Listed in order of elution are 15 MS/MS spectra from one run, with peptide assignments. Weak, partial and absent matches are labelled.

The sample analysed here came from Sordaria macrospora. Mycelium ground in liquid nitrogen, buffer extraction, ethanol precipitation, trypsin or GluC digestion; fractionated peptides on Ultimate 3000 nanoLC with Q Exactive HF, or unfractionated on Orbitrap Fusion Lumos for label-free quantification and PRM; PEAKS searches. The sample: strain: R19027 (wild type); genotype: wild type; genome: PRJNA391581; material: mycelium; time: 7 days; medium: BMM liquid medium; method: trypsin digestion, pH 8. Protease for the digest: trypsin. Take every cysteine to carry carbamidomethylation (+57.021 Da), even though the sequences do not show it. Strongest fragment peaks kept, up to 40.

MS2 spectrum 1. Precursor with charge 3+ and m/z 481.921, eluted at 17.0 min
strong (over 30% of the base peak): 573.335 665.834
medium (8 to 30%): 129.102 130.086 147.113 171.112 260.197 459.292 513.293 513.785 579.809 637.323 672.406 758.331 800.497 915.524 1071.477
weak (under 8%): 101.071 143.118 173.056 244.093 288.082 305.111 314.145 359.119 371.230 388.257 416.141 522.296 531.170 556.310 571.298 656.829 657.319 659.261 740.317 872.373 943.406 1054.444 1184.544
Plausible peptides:
1) LGDDQDKVNAQLK, 99%
Bond coverage: 12 of 12 | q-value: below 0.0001 | Source protein: Glycolipid transfer protein domain-containing protein (SMACR_01205, A0A8S8ZVZ2)
Ion assignments:
mz,ion
147.11,y(1)
260.20,y(2)
388.26,y(3)
459.29,y(4)
573.34,y(5)
672.41,y(6)
800.50,y(7)
915.52,y(8)
522.30,y(9)^2+
579.81,y(10)^2+
637.32,y(11)^2+
665.83,y(12)^2+
171.11,b(2)
1184.54,b(11)
129.10,y(1)-H2O
130.09,y(1)-NH3
371.23,y(3)-NH3
556.31,y(5)-NH3
513.29,y(9)-H2O^2+
513.79,y(9)-NH3^2+
571.30,y(10)-NH3^2+
656.83,y(12)-H2O^2+
657.32,y(12)-NH3^2+
143.12,a(2)
173.06,internal-GD
244.09,internal-DQ
288.08,internal-GDD
314.15,internal-NAQ
359.12,internal-DDQ
416.14,internal-GDDQ
101.07,immonium Q

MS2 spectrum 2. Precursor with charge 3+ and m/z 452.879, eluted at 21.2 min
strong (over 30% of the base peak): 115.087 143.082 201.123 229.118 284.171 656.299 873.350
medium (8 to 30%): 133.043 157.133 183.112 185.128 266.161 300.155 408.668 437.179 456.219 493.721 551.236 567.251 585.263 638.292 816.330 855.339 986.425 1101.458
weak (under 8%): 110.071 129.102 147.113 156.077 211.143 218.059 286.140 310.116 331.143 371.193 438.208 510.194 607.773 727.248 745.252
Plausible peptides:
1) AALDLGCAEGDHK, 99%
Bond coverage: 10 of 12 | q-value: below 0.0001 | Source protein: CFEM domain-containing protein (SMACR_08019, A0A8S8ZT60)
Ion assignments:
mz,ion
147.11,y(1)
284.17,y(2)
456.22,y(4)
585.26,y(5)
656.30,y(6)
816.33,y(7)
408.67,y(7)^2+
873.35,y(8)
437.18,y(8)^2+
986.43,y(9)
493.72,y(9)^2+
1101.46,y(10)
551.24,y(10)^2+
607.77,y(11)^2+
143.08,b(2)
371.19,b(4)
129.10,y(1)-H2O
266.16,y(2)-H2O
438.21,y(4)-H2O
567.25,y(5)-H2O
638.29,y(6)-H2O
855.34,y(8)-H2O
115.09,a(2)
157.13,internal-AL-CO
185.13,internal-AL
201.12,internal-LD-CO
218.06,internal-GC
229.12,internal-LD
286.14,internal-DLG
300.16,internal-ALD
310.12,internal-GDH
331.14,internal-LGC
110.07,immonium H
133.04,immonium C(cam)

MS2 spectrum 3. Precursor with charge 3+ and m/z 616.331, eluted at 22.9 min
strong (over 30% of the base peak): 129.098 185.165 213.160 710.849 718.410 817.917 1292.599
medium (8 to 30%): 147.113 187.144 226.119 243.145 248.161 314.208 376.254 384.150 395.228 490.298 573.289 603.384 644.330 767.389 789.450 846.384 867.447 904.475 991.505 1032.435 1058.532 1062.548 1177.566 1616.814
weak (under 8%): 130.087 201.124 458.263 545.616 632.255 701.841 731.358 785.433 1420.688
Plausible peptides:
1) IVTDDLKAMFKHSVDK, 45%
2) ITVDDLKAMFKHSVDK, 30%
Ion assignments for the leading candidate:
mz,ion
147.11,y(1)
991.51,y(8)
1062.55,y(9)
767.39,y(13)^2+
817.92,y(14)^2+
545.62,y(14)^3+
867.45,y(15)^2+
213.16,b(2)
314.21,b(3)
785.43,b(7)
130.09,y(1)-NH3
1616.81,y(14)-H2O
185.17,a(2)

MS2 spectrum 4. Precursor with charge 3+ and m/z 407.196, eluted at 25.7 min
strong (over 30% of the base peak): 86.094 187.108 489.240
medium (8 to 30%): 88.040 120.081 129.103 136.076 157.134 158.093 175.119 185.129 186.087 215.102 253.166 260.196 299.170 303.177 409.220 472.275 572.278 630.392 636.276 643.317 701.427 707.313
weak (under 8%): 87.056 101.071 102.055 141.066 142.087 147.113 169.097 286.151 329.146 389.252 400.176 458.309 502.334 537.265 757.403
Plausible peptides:
1) DVNALAM[Oxidation]GEQR, 99%
Bond coverage: 7 of 10 | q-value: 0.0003 | Source protein: UV excision repair protein RAD23 (SMACR_02013, A0A8S8ZUM0)
Ion assignments:
mz,ion
175.12,y(1)
303.18,y(2)
489.24,y(4)
636.28,y(5)
707.31,y(6)
215.10,b(2)
329.15,b(3)
158.09,y(1)-NH3
286.15,y(2)-NH3
572.28,y(5)-CH4SO
643.32,y(6)-CH4SO
88.04,a(1)
187.11,a(2)
157.13,internal-AL-CO
185.13,internal-AL
186.09,internal-NA
299.17,internal-NAL
86.09,immonium L/I
87.06,immonium N
101.07,immonium Q
102.06,immonium E

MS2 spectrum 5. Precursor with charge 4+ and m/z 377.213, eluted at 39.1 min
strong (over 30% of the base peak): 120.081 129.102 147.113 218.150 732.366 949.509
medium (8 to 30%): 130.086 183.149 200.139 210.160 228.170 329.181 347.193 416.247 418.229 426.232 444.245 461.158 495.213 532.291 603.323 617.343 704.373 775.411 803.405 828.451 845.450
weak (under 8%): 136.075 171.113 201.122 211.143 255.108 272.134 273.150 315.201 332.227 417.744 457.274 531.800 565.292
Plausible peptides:
1) KVSEIDRLFAEAK, 99%
Bond coverage: 11 of 12 | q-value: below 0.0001 | Source protein: Putative tetrahydroxynaphthalene reductase (teh, A7DWM4)
Ion assignments:
mz,ion
147.11,y(1)
218.15,y(2)
347.19,y(3)
418.23,y(4)
565.29,y(5)
417.74,y(7)^2+
949.51,y(8)
531.80,y(9)^2+
228.17,b(2)
315.20,b(3)
444.25,b(4)
828.45,b(7)
129.10,y(1)-H2O
130.09,y(1)-NH3
200.14,y(2)-H2O
201.12,y(2)-NH3
329.18,y(3)-H2O
210.16,b(2)-H2O
211.14,b(2)-NH3
426.23,b(4)-H2O
416.25,a(4)
272.13,internal-DR
532.29,internal-DRLF
120.08,immonium F

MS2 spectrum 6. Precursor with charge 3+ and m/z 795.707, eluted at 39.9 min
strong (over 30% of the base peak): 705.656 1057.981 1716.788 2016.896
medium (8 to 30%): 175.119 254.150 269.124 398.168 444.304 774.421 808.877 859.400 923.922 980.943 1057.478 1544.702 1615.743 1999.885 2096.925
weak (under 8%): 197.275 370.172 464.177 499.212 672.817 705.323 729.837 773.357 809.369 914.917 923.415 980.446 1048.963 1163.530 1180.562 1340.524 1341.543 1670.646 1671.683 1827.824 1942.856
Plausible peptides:
1) GTIPGNETASNYGSFDNTDIRR, 99%
Bond coverage: 11 of 21 | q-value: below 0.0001 | Source protein: Uncharacterized protein (SMACR_04373, A0A8S8ZHL8)
Ion assignments:
mz,ion
175.12,y(1)
444.30,y(3)
774.42,y(6)
1180.56,y(10)
1544.70,y(13)
1615.74,y(14)
1716.79,y(15)
923.42,y(16)^2+
980.45,y(17)^2+
2016.90,y(18)
1057.48,y(19)^2+
705.32,y(19)^3+
1163.53,y(10)-NH3
1827.82,y(16)-H2O
1942.86,y(17)-NH3
1999.89,y(18)-NH3
2096.93,y(19)-NH3
1048.96,y(19)-NH3^2+
254.15,b(3)-H2O
269.12,internal-PGN
398.17,internal-PGNE
464.18,internal-SFDN
499.21,internal-PGNET

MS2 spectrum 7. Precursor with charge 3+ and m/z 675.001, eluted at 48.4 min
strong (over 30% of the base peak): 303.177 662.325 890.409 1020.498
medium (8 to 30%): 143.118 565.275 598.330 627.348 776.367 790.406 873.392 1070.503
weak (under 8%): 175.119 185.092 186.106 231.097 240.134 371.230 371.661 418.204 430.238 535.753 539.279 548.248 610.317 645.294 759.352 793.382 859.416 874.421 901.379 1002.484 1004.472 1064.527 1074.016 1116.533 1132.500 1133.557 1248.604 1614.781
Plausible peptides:
1) KEIANAYTELNNPFDQR, 99%
Bond coverage: 11 of 16 | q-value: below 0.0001 | Source protein: lysine--tRNA ligase (SMACR_01083, A0A8S8ZWU0)
Ion assignments:
mz,ion
175.12,y(1)
303.18,y(2)
418.20,y(3)
565.28,y(4)
662.33,y(5)
776.37,y(6)
890.41,y(7)
371.23,b(3)
627.35,b(6)
790.41,b(7)
1020.50,b(9)
548.25,y(4)-NH3
645.29,y(5)-NH3
873.39,y(7)-NH3
240.13,b(2)-H2O
539.28,b(5)-NH3
610.32,b(6)-NH3
874.42,b(8)-NH3
1002.48,b(9)-H2O
231.10,internal-TE

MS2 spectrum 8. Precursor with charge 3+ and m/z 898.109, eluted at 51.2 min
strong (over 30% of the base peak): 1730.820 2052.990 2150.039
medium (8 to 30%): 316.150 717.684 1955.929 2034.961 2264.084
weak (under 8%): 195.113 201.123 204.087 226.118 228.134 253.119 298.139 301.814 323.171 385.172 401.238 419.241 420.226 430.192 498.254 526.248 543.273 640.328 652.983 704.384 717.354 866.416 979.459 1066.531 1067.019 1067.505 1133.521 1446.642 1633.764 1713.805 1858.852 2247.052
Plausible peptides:
1) ISDINPPPQPPNPYASGQDREPFR, 90%
Bond coverage: 10 of 23 | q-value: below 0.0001 | Source protein: Uncharacterized protein (SMACR_04199, A0A8S8ZGA8)
Ion assignments:
mz,ion
419.24,y(3)
704.38,y(5)
1633.76,y(14)
1730.82,y(15)
1955.93,y(17)
2052.99,y(18)
2150.04,y(19)
2264.08,y(20)
201.12,b(2)
316.15,b(3)
543.27,b(5)
640.33,b(6)
1713.81,y(15)-NH3
2034.96,y(18)-H2O
1067.02,y(19)-NH3^2+
2247.05,y(20)-NH3
298.14,b(3)-H2O
526.25,b(5)-NH3
195.11,internal-PP
226.12,internal-PQ
228.13,internal-IN
323.17,internal-PPQ
420.23,internal-PPPQ
430.19,internal-SDIN

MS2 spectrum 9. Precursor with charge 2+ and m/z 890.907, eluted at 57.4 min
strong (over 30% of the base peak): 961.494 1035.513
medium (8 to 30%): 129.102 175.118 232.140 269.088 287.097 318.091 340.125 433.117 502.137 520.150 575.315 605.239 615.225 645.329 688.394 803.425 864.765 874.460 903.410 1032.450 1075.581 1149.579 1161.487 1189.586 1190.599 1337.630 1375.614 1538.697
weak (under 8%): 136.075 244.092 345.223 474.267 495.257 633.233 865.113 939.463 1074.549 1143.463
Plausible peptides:
1) GGENSM[Oxidation]DISADLTELGR, 99%
Bond coverage: 10 of 16 | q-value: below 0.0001 | Source protein: Carbohydrate kinase PfkB domain-containing protein (SMACR_00402, A0A8S8ZP86)
Ion assignments:
mz,ion
175.12,y(1)
232.14,y(2)
345.22,y(3)
474.27,y(4)
575.32,y(5)
688.39,y(6)
803.43,y(7)
874.46,y(8)
961.49,y(9)
244.09,b(3)
340.13,b(4)-H2O
Likely interfering peptide: SDDDSIIPGSAIDQYGK/2 at m/z 890.92, with b(3) 318.09, b(4) 433.12, y(4) 495.26, b(5) 520.15, b(6) 633.23, y(10) 1035.51

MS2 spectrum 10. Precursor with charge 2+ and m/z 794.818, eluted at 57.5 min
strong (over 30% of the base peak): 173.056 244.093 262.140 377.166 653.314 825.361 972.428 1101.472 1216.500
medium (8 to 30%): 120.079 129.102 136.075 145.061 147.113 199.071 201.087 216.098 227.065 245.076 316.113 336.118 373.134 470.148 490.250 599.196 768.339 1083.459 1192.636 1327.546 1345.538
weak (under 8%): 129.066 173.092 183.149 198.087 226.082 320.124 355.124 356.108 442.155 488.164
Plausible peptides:
1) DGAEDEFGDYLDDK, 99%
Bond coverage: 12 of 13 | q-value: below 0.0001 | Source protein: Importin N-terminal domain-containing protein (SMACR_05388, A0A8S8ZIZ8)
Ion assignments:
mz,ion
147.11,y(1)
262.14,y(2)
377.17,y(3)
490.25,y(4)
653.31,y(5)
768.34,y(6)
825.36,y(7)
972.43,y(8)
1101.47,y(9)
1216.50,y(10)
1345.54,y(11)
173.06,b(2)
244.09,b(3)
373.13,b(4)
488.16,b(5)
129.10,y(1)-H2O
1083.46,y(9)-H2O
226.08,b(3)-H2O
355.12,b(4)-H2O
470.15,b(5)-H2O
599.20,b(6)-H2O
145.06,a(2)
216.10,a(3)
129.07,internal-GA
173.09,internal-AE-CO
201.09,internal-AE
227.07,internal-ED-H2O
245.08,internal-ED
316.11,internal-AED
320.12,internal-FGD
336.12,internal-GDY
120.08,immonium F
136.08,immonium Y

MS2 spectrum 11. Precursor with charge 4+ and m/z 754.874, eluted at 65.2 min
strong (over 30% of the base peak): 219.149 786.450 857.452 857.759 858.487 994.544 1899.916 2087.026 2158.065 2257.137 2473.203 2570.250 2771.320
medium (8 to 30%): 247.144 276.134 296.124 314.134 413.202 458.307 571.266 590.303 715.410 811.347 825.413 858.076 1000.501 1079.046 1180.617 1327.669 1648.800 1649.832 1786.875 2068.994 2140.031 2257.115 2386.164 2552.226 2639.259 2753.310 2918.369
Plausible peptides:
1) VFGGSPSEVASVNHGTYFWHAAQEGLLR, 90%
Bond coverage: 10 of 27 | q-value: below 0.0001 | Source protein: agmatinase (SMACR_04037, A0A8S8ZX87)
Ion assignments:
mz,ion
458.31,y(4)
715.41,y(6)
786.45,y(7)
994.54,y(9)
1180.62,y(10)
1327.67,y(11)
1648.80,y(14)
1899.92,y(16)
1079.05,y(19)^2+
247.14,b(2)
2068.99,y(18)-NH3
2140.03,y(19)-NH3
2552.23,y(23)-NH3
2639.26,y(24)-NH3
2753.31,y(26)-NH3
219.15,a(2)
296.12,internal-PSE-H2O
314.13,internal-PSE
413.20,internal-PSEV

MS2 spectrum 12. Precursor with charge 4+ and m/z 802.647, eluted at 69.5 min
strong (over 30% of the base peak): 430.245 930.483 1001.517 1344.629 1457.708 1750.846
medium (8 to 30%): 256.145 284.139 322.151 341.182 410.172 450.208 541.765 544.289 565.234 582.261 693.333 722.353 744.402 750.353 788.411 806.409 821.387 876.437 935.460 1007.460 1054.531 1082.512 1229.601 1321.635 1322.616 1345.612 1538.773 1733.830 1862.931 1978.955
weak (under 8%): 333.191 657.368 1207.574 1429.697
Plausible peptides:
1) [Acetyl]-AAHQDKIEFFDIPDKTGNHAWSLNPWK, 99%
Bond coverage: 18 of 26 | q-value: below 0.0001 | Source protein: GST N-terminal domain-containing protein (SMACR_00542, A0A8S9A122)
Ion assignments:
mz,ion
333.19,y(2)
430.25,y(3)
544.29,y(4)
657.37,y(5)
744.40,y(6)
930.48,y(7)
1001.52,y(8)
1538.77,y(13)
1750.85,y(15)
1978.96,y(17)
322.15,b(3)
450.21,b(4)
565.23,b(5)
693.33,b(6)
806.41,b(7)
935.46,b(8)
1082.51,b(9)
541.77,b(9)^2+
1229.60,b(10)
1344.63,b(11)
1457.71,b(12)
1733.83,y(15)-NH3
1054.53,y(18)-H2O^2+
788.41,b(7)-H2O
1429.70,b(25)-NH3^2+
256.15,internal-PW-CO
284.14,internal-PW
341.18,internal-PDK
410.17,internal-FFD

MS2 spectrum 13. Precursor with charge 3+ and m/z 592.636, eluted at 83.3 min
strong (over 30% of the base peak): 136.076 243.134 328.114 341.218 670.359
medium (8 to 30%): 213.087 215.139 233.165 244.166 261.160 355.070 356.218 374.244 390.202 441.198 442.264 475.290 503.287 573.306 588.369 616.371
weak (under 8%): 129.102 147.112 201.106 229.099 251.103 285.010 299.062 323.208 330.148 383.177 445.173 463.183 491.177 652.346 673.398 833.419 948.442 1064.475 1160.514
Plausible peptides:
1) LELFLPDDYPMTPPK, 99%
Bond coverage: 12 of 14 | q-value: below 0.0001 | Source protein: E2 ubiquitin-conjugating enzyme (SMACR_05013, A0A8S9A2P7)
Ion assignments:
mz,ion
147.11,y(1)
244.17,y(2)
341.22,y(3)
442.26,y(4)
573.31,y(5)
670.36,y(6)
833.42,y(7)
948.44,y(8)
1160.51,y(10)
243.13,b(2)
356.22,b(3)
503.29,b(4)
616.37,b(5)
129.10,y(1)-H2O
323.21,y(3)-H2O
652.35,y(6)-H2O
215.14,a(2)
475.29,a(4)
201.11,internal-PM-CO
213.09,internal-PD
229.10,internal-PM
233.17,internal-LF-CO
261.16,internal-LF
328.11,internal-PDD
330.15,internal-PMT
374.24,internal-LFL
390.20,internal-ELF
441.20,internal-LPDD
491.18,internal-PDDY
136.08,immonium Y

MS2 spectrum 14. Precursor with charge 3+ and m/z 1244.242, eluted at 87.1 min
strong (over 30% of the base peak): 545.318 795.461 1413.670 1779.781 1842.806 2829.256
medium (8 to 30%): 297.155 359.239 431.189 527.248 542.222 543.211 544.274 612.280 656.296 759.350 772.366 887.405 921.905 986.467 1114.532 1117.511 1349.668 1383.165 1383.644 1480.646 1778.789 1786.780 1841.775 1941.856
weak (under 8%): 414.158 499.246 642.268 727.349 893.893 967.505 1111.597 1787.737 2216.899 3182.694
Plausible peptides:
1) ISGTNAEVMPAQWEFQVGPCDGIEM[Oxidation]GDHLWLAR, 90%
Bond coverage: 11 of 32 | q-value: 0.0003 | Source protein: Glutamine synthetase (SMACR_06609, A0A8S8ZPY6)
Ion assignments:
mz,ion
359.24,y(3)
545.32,y(4)
795.46,y(6)
967.51,y(8)
1114.53,y(9)
1413.67,y(12)
1842.81,y(16)
921.91,y(16)^2+
1941.86,y(17)
544.27,b(6)
772.37,b(8)
1778.79,b(32)^2+
527.25,b(6)-NH3
656.30,b(7)-NH3
297.16,internal-PAQ
431.19,internal-AEVM

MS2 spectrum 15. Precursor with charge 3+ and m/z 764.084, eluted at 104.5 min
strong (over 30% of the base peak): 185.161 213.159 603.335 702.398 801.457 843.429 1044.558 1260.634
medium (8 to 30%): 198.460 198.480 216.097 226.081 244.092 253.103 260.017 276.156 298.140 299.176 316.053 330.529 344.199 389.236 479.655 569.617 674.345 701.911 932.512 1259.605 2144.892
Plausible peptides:
1) VLMLQSFLVSQNEVVDVLEK, 90%
Bond coverage: 9 of 19 | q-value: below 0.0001 | Source protein: NmrA-like domain-containing protein (SMACR_07672, A0A8S9A211)
Ion assignments:
mz,ion
276.16,y(2)
389.24,y(3)
603.34,y(5)
702.40,y(6)
801.46,y(7)
1044.56,y(9)
213.16,b(2)
344.20,b(3)
932.51,b(8)
216.10,internal-QS
226.08,internal-NE-H2O
244.09,internal-NE